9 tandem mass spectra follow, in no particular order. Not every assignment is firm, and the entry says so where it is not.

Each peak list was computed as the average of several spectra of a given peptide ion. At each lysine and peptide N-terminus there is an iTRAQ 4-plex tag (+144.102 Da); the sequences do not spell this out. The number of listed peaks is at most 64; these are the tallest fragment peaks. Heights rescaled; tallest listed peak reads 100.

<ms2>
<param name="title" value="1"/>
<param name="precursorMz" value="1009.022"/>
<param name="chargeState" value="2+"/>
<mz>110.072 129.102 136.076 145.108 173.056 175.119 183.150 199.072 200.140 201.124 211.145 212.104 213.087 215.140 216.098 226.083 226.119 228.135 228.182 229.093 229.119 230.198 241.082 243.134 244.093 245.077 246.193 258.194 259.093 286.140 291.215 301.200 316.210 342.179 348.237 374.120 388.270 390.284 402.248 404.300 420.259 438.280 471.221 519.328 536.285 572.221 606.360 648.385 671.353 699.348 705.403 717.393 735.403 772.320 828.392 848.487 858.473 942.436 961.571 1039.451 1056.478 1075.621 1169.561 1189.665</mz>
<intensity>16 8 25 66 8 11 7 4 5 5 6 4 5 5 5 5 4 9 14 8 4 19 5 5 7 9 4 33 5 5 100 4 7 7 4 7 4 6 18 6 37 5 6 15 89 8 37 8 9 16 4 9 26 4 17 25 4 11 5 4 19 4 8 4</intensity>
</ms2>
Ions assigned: y1+ = 291.22, y2+ = 420.26, y3+ = 519.33, y4+ = 606.36, y5+ = 735.40, y6+ = 848.49, y7+ = 961.57, y8+ = 1075.62, y9+ = 1189.67, b1+ = 258.19, b3+ = 536.29, b4+ = 699.35, b5+ = 828.39, b6+ = 942.44, b7+ = 1056.48, b8+ = 1169.56, y2-H2O+ = 402.25, y5-H2O+ = 717.39, b7-NH3+ = 1039.45, a1+ = 230.20, a4+ = 671.35, internal-NI-CO = 200.14, internal-VE-CO = 201.12, internal-IE-CO = 215.14, internal-EN-CO = 216.10, internal-EN-H2O = 226.08, internal-NI = 228.14, internal-NN = 229.09, internal-VE = 229.12, internal-IE = 243.13, internal-EN = 244.09, internal-NNI = 342.18, internal-ENNI = 471.22, Y immonium = 136.08, cleaved tag = 145.11
Peptide candidates:
1. IYDYENNIIESVEK: 99%
Backbone bonds with an ion: 12 of 13
Order taken from the database: Y2-D3

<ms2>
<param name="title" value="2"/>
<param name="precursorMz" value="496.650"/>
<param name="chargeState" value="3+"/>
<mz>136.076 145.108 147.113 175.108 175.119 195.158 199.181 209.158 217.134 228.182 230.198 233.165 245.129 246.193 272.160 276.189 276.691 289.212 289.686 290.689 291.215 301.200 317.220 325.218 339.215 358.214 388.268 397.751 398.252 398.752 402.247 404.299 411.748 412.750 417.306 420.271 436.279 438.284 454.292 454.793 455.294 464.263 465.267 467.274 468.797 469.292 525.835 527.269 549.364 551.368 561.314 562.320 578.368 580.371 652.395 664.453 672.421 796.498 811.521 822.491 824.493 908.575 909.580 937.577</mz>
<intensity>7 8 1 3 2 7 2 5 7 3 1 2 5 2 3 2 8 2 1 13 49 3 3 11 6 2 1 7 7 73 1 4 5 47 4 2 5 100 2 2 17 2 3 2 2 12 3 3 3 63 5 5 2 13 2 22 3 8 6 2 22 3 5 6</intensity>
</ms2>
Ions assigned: y1+ = 291.22, y2+ = 438.28, y3+ = 551.37, y3++ = 276.19, y4+ = 664.45, y5+ = 811.52, y6+ = 908.58, y6++ = 454.79, b1+ = 417.31, b1++ = 209.16, b2+ = 580.37, b2++ = 290.69, b3++ = 339.22, b4+ = 824.49, b4++ = 412.75, b5+ = 937.58, b5++ = 469.29, b6++ = 525.84, y2-H2O+ = 420.27, y5-NH3++ = 397.75, a4+ = 796.50, a5+ = 909.58, internal-PF-CO = 217.13, internal-PF = 245.13, internal-PFI = 358.21, Y immonium = 136.08, cleaved tag = 145.11
Peptide candidates:
1. KYPFIIFK: 99%
Backbone bonds with an ion: 7 of 7
Order taken from the database: none

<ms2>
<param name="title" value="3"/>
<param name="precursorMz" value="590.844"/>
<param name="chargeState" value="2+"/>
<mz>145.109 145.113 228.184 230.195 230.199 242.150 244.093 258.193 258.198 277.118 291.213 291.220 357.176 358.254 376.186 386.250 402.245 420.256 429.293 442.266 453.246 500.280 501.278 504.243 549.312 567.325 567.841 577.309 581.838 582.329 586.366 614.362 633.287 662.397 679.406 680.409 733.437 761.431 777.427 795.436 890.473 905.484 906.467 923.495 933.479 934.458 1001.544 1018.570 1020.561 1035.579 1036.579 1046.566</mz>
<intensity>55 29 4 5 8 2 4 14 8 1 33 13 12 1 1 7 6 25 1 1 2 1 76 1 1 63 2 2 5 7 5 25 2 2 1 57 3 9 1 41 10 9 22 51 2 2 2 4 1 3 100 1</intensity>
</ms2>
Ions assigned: y1+ = 291.21, y2+ = 420.26, y3+ = 567.33, y4+ = 680.41, y5+ = 795.44, y6+ = 923.50, b1+ = 258.19, b2+ = 386.25, b3+ = 501.28, b4+ = 614.36, b5+ = 761.43, b6+ = 890.47, y2-H2O+ = 402.25, y3-H2O+ = 549.31, y4-H2O+ = 662.40, y5-H2O+ = 777.43, y6-H2O+ = 905.48, y6-NH3+ = 906.47, y6-H2O++ = 453.25, a1+ = 230.20, a2+ = 358.25, a4+ = 586.37, a5+ = 733.44, precursor-H2O++ = 581.84, precursor-NH3++ = 582.33, internal-QD = 244.09, internal-FE = 277.12, internal-QDI = 357.18, internal-DIF = 376.19, internal-QDIF = 504.24, cleaved tag = 145.11
Peptide candidates:
1. LQDIFEK: 50%
2. LQDLFEK: 45%

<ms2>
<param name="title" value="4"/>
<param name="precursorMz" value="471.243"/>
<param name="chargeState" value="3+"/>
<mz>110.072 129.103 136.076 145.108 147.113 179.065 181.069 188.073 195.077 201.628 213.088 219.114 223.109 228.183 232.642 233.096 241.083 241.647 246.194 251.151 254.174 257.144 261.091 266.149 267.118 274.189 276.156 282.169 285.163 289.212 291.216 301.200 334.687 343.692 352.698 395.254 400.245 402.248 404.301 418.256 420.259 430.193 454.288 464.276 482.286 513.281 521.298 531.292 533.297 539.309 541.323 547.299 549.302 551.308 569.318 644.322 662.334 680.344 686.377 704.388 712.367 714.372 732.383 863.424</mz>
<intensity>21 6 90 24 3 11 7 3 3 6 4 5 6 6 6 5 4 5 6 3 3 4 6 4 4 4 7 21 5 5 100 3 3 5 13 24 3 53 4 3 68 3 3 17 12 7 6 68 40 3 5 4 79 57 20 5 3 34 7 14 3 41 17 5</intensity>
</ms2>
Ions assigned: y1+ = 291.22, y2+ = 420.26, y3+ = 549.30, y4+ = 680.34, b1+ = 282.17, b2+ = 395.25, b3+ = 482.29, b3++ = 241.65, b4+ = 569.32, b4++ = 285.16, b5+ = 732.38, b6+ = 863.42, y1-NH3+ = 274.19, y2-H2O+ = 402.25, y2-H2O++ = 201.63, y3-H2O+ = 531.29, y3-H2O++ = 266.15, y4-H2O+ = 662.33, b3-H2O+ = 464.28, b3-H2O++ = 232.64, b4-H2O+ = 551.31, b4-H2O++ = 276.16, b5-H2O+ = 714.37, a1+ = 254.17, a3+ = 454.29, a4+ = 541.32, a5+ = 704.39, internal-ME-CO = 233.10, internal-ME = 261.09, H immonium = 110.07, Y immonium = 136.08, cleaved tag = 145.11
Peptide candidates:
1. HLSSYMEEK: 99%
Backbone bonds with an ion: 8 of 8
Order taken from the database: none

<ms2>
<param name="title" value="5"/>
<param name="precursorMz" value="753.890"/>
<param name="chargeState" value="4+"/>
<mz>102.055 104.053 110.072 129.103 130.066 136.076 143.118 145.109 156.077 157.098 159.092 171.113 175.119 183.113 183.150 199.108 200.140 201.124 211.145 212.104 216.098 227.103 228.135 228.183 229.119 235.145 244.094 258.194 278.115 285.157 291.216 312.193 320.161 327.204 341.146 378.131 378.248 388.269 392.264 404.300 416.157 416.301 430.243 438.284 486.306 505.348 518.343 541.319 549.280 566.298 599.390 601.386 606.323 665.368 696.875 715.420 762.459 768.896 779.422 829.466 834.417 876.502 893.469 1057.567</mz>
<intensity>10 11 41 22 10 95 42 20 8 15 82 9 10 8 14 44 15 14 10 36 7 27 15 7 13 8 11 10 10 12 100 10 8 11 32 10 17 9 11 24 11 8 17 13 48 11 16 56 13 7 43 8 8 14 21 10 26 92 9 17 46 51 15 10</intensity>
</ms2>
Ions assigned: y1+ = 291.22, y2+ = 404.30, y3+ = 518.34, y5+ = 779.42, y6+ = 893.47, b1+ = 258.19, b3+ = 486.31, b4+ = 599.39, b5+ = 762.46, b6+ = 876.50, y4-CH4SO+ = 601.39, y5-CH4SO+ = 715.42, y6-CH4SO+ = 829.47, y8-CH4SO+ = 1057.57, internal-YGG = 278.12, internal-VYG = 320.16, internal-NIV = 327.20, internal-NPE = 341.15, internal-GGWD = 416.16, E immonium = 102.06, M immonium = 104.05, Y immonium = 136.08, W immonium = 159.09, cleaved tag = 145.11
Peptide candidates:
1. LIDIYNPENIVYGGWDINNM[+15.9949]NLK: 99%
Backbone bonds with an ion: 10 of 22
Order taken from the database: I2-D3, P7-I17, N19-M20

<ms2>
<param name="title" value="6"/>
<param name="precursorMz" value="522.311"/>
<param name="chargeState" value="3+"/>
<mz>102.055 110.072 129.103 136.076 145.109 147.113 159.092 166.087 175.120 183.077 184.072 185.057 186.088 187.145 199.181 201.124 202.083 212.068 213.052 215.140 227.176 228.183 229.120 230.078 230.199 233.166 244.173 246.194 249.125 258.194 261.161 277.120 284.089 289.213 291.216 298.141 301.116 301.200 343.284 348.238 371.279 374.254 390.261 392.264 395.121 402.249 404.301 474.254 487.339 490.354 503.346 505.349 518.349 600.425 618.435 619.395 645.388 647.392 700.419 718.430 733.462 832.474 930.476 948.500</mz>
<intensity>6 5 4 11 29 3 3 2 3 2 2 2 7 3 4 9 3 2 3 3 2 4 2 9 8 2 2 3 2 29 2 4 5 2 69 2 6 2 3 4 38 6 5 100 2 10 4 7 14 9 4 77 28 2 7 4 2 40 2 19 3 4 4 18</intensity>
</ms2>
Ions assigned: y1+ = 291.22, y2+ = 392.26, y3+ = 505.35, y4+ = 618.44, y5+ = 733.46, b1+ = 258.19, b2+ = 371.28, b3+ = 518.35, b4+ = 647.39, b5+ = 718.43, b6+ = 832.47, y2-H2O+ = 374.25, y3-H2O+ = 487.34, y3-H2O++ = 244.17, y4-H2O+ = 600.43, b5-H2O+ = 700.42, b7-NH3+ = 930.48, a1+ = 230.20, a2+ = 343.28, a3+ = 490.35, a4+ = 619.40, internal-AN = 186.09, internal-LT-CO = 187.15, internal-IL-CO = 199.18, internal-DI-CO = 201.12, internal-ND-CO = 202.08, internal-LT = 215.14, internal-IL = 227.18, internal-DI = 229.12, internal-ND = 230.08, internal-IF-CO = 233.17, internal-FE-CO = 249.13, internal-IF = 261.16, internal-FE = 277.12, internal-AND = 301.12, E immonium = 102.06, cleaved tag = 145.11
Peptide candidates:
1. IIFEANDILTK: 99%
Backbone bonds with an ion: 10 of 10
Order taken from the database: none

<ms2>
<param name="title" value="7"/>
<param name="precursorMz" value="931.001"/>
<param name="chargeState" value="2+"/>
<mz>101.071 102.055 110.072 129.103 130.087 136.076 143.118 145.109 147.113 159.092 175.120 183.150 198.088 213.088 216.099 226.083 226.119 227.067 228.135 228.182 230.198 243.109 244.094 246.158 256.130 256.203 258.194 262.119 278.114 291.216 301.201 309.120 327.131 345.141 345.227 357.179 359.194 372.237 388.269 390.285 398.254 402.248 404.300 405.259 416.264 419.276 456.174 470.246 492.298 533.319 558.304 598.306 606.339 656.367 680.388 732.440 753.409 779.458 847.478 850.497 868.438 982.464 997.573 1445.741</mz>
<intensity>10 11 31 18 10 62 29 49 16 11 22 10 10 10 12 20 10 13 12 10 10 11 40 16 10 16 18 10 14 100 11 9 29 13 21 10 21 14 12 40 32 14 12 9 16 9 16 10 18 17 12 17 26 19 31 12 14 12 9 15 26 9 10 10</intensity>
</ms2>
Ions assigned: y1+ = 291.22, y2+ = 390.29, y5+ = 732.44, y11+ = 1445.74, b1+ = 258.19, b3+ = 416.26, b3-H2O+ = 398.25, a1+ = 230.20, a3+ = 388.27, internal-GTP = 256.13, Q immonium = 101.07, W immonium = 159.09, cleaved tag = 145.11
Peptide candidates:
1. IGTPLSWDDVQDVK: 90%
Backbone bonds with an ion: 5 of 13
Order taken from the database: G2-T3, P4-D9, V10-D12

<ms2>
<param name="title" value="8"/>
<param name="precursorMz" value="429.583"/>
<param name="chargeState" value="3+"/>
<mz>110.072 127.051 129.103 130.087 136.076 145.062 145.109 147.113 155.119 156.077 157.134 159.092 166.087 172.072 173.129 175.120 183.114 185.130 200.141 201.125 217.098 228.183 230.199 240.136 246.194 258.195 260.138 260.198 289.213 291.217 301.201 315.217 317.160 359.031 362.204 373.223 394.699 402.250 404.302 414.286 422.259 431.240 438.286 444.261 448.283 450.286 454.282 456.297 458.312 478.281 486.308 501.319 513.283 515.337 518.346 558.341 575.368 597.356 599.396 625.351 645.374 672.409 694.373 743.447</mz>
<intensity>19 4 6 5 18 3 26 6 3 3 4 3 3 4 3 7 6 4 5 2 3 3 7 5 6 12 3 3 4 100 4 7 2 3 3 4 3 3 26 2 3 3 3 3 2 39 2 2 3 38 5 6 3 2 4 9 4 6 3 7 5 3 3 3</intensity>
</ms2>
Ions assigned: y1+ = 291.22, y2+ = 404.30, y3+ = 518.35, y4+ = 575.37, b1+ = 258.20, b2+ = 315.22, b3+ = 478.28, b4+ = 625.35, y3-NH3+ = 501.32, y4-NH3+ = 558.34, y5-NH3+ = 645.37, b5-H2O+ = 694.37, a1+ = 230.20, a3+ = 450.29, a4+ = 597.36, internal-SG-H2O = 127.05, internal-SG = 145.06, internal-GN = 172.07, Y immonium = 136.08, cleaved tag = 145.11
Peptide candidates:
1. IGYFSGNIK: 99%
Backbone bonds with an ion: 8 of 8
Order taken from the database: none

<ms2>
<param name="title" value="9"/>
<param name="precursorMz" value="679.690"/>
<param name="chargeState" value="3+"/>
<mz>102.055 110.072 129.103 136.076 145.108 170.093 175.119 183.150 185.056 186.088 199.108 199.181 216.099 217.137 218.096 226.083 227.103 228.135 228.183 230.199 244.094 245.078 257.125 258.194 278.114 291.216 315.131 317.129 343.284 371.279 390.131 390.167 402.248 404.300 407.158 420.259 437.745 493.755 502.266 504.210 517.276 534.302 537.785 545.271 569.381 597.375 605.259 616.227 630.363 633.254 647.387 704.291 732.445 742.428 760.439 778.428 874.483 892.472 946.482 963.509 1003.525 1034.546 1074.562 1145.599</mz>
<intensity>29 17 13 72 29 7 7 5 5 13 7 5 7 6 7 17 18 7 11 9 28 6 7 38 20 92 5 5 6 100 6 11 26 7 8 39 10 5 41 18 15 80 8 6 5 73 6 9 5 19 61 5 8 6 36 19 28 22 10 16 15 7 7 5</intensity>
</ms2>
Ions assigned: y1+ = 291.22, y2+ = 420.26, y3+ = 534.30, y4+ = 647.39, y5+ = 778.43, y6+ = 892.47, y7+ = 963.51, y8+ = 1034.55, b1+ = 258.19, b2+ = 371.28, b4+ = 597.38, b5+ = 760.44, b6+ = 874.48, b7+ = 1003.53, b8+ = 1074.56, b9+ = 1145.60, y2-H2O+ = 402.25, y3-NH3+ = 517.28, y4-NH3+ = 630.36, y7-NH3+ = 946.48, b5-H2O+ = 742.43, a1+ = 230.20, a2+ = 343.28, a4+ = 569.38, a5+ = 732.45, internal-AN = 186.09, internal-PE-CO = 199.11, internal-NE-CO = 216.10, internal-NE-H2O = 226.08, internal-PE = 227.10, internal-LN = 228.14, internal-NE = 244.09, internal-AAN = 257.13, internal-YN = 278.11, internal-NEA = 315.13, internal-ANM = 317.13, internal-PEY = 390.17, internal-EYN = 407.16, internal-PEYN = 504.21, internal-PEYNE = 633.25, internal-PEYNEA = 704.29, E immonium = 102.06, Y immonium = 136.08, cleaved tag = 145.11
Peptide candidates:
1. LIPEYNEAANMLNEK: 99%
Backbone bonds with an ion: 13 of 14
Order taken from the database: P3-E4

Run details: Source species: Plasmodium falciparum. The fragmentation method was HCD.